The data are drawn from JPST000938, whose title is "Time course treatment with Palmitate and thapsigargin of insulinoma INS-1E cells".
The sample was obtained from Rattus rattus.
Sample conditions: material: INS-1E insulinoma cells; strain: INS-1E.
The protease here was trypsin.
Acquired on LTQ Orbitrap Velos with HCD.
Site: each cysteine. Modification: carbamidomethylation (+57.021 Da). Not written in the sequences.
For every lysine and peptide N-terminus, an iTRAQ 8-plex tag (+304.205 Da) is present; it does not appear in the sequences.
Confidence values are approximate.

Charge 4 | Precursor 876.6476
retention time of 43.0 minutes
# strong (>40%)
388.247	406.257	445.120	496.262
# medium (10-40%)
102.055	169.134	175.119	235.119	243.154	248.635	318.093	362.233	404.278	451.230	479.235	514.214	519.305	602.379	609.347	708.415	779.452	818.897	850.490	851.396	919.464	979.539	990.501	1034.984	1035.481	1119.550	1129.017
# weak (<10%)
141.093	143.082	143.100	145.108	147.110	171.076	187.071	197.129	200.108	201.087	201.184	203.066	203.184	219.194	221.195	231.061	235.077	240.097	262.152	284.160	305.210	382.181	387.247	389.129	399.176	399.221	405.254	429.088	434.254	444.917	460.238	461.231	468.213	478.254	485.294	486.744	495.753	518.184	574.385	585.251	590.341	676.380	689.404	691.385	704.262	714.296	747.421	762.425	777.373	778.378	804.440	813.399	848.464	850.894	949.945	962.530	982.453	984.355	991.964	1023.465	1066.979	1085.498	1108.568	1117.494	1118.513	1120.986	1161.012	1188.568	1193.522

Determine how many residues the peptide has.
A total of 28 residues.

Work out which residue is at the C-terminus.
Arginine (R).

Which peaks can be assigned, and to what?
496.262	y4
406.257	b1
602.379	b3
609.347	y5
919.464	b6
708.415	y6
514.214	PVSDD internal
818.897	y14-CH4SO^2
779.452	y7
850.490	y8
248.635	y4^2
990.501	b7
318.093	SDD internal
235.119	PH internal
102.055	Imm-E
479.235	y4-NH3
169.134	PV-CO internal
1119.550	b8
175.119	y1
851.396	y14^2 isotope
979.539	y9
804.440	b5
305.210	intact tag
850.894	y14^2
201.087	AE internal
262.152	y2
203.066	SD internal
689.404	b4
197.129	PV internal
389.129	SDDA internal
762.425	y7-NH3
574.385	a3
585.251	PVSDDA internal
777.373	y13^2
200.108	y3^2
382.181	y3-NH3
1108.568	y10
143.082	AA internal
1188.568	b9-H2O
187.071	DA internal
284.160	PVS internal
478.254	y4-H2O
235.077	SM[Oxidation] internal
231.061	DD internal
691.385	y6-NH3
485.294	b2-H2O

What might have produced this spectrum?
TPVSDDAESTSM[Oxidation]FDM[Oxidation]RCEEEAAVLPHSR [confident]

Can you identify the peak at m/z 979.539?
m/z 979.539, ion y9, the last 9 residues (EAAVLPHSR), charge 1+.